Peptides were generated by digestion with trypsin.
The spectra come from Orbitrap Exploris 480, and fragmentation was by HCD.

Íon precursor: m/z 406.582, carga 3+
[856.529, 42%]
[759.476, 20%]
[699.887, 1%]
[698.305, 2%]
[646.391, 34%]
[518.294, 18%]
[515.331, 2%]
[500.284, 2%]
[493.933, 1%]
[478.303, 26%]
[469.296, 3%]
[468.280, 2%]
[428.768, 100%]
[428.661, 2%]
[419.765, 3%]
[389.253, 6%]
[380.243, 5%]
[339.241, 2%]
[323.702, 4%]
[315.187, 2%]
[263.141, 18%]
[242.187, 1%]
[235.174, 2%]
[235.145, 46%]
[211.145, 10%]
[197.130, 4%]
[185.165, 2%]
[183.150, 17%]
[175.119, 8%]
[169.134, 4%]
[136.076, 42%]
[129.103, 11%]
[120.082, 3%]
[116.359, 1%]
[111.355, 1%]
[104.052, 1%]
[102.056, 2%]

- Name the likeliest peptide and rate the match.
  VYVPLKETIR [99%]

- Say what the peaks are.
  {"175.119": "y1", "389.253": "y3", "518.294": "y4", "646.391": "y5", "323.702": "y5²⁺", "759.476": "y6", "380.243": "y6²⁺", "856.529": "y7", "428.768": "y7²⁺", "478.303": "y8²⁺", "263.141": "b2", "500.284": "y4-H2O", "315.187": "y5-NH3²⁺", "419.765": "y7-H2O²⁺", "469.296": "y8-H2O²⁺", "235.145": "a2", "169.134": "int(VP-CO)", "183.150": "int(PL-CO)", "197.130": "int(VP)", "211.145": "int(PL)", "242.187": "int(LK)", "339.241": "int(PLK)", "102.056": "Imm-E", "136.076": "Imm-Y"}

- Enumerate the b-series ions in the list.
  b2.